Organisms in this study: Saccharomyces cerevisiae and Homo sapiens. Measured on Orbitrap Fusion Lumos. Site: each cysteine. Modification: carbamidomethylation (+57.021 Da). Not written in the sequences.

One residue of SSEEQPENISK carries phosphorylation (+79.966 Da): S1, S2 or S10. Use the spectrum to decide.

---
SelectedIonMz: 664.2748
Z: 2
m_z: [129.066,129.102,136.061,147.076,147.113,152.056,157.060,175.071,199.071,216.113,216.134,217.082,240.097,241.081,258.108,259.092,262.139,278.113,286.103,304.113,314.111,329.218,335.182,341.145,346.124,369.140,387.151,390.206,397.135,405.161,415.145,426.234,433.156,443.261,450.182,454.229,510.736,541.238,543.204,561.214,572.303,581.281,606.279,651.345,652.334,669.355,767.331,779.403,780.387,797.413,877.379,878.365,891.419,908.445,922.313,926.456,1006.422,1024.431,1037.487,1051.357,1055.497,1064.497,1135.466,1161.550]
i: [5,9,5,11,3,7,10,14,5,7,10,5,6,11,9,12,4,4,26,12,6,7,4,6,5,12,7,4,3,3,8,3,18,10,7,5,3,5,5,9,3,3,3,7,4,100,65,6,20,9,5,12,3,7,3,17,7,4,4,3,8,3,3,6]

b2 at 175.071, b4 at 433.156 and y6 at 767.331 can be matched with the modification on S10, but not with it on S2. The ion evidence from b2 at 175.071, b4 at 433.156 and y6 at 767.331 matches a modified S10 and not a modification on S1. The peptide is SSEEQPENIS(+79.97)K, with the modification on S10.

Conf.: 0.99
Fragment assignments: [(147.11, "y1"), (314.11, "y2"), (541.24, "y4"), (767.33, "y6"), (1024.43, "y8"), (175.07, "b2"), (304.11, "b3"), (433.16, "b4"), (561.21, "b5"), (129.10, "y1-H2O"), (216.13, "y2-H3PO4"), (329.22, "y3-H3PO4"), (443.26, "y4-H3PO4"), (572.30, "y5-H3PO4"), (669.36, "y6-H3PO4"), (335.18, "y6-H3PO4^2"), (797.41, "y7-H3PO4"), (877.38, "y7-H2O"), (878.37, "y7-NH3"), (926.46, "y8-H3PO4"), (1006.42, "y8-H2O"), (1055.50, "y9-H3PO4"), (1135.47, "y9-H2O"), (157.06, "b2-H2O"), (286.10, "b3-H2O"), (415.15, "b4-H2O"), (543.20, "b5-H2O"), (147.08, "a2"), (405.16, "a4"), (199.07, "internal-SE-H2O"), (217.08, "internal-SE"), (240.10, "internal-EQ-H2O"), (241.08, "internal-EE-H2O"), (258.11, "internal-EQ"), (259.09, "internal-EE"), (341.15, "internal-PEN"), (346.12, "internal-SEE"), (369.14, "internal-EEQ-H2O"), (387.15, "internal-EEQ"), (454.23, "internal-PENI")]